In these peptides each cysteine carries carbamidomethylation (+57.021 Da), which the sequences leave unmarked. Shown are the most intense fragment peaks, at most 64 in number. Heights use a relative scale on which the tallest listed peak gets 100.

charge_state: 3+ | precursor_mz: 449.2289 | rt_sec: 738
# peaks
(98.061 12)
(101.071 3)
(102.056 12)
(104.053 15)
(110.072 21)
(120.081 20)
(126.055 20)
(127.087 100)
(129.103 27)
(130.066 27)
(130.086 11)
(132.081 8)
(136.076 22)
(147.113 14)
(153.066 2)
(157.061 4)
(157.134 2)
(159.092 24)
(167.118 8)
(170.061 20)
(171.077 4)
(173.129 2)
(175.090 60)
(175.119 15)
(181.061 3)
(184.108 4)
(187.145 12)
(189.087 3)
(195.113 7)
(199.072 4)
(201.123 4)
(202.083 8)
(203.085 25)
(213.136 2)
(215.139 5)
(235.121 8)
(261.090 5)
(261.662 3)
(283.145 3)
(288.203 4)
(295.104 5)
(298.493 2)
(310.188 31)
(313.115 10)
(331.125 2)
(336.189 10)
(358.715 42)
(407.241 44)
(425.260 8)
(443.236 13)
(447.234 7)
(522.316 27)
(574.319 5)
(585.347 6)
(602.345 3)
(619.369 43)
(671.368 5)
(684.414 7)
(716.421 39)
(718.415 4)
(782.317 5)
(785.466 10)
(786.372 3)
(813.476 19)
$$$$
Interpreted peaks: y1 at 175.119, y2 at 288.203, y3 at 425.260, y3 2+ at 213.136, y4 at 522.316, y4 2+ at 261.662, y5 at 619.369, y5 2+ at 310.188, y6 at 716.421, y6 2+ at 358.715, y7 at 813.476, y7 2+ at 407.241, b2 at 203.085, y5-NH3 at 602.345, a2 at 175.090, internal PP-CO at 167.118, internal PP at 195.113, internal SN at 202.083, internal PH at 235.121, internal ME at 261.090, internal ESN-H2O at 313.115, internal ESN at 331.125, immonium E at 102.056, immonium M at 104.053, immonium H at 110.072
Leading candidate: AMESNPPPPHIR (prob. 0.99)
Mods: none | Formula: C58H92N18O17S | Error: +3.0 ppm | Share of listed intensity explained: 51% | Source protein: InaD-like protein (Patj, Q63ZW7) | Protein positions: 885-896 | Species: Mus musculus | Residues the ladder does not order: A1-M2, E3-N5

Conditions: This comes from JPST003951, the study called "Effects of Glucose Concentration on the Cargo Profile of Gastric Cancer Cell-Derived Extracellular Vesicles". The specimen is from Mus musculus. The peptides come from proteins digested with trypsin. What were the spectra measured on? Q Exactive.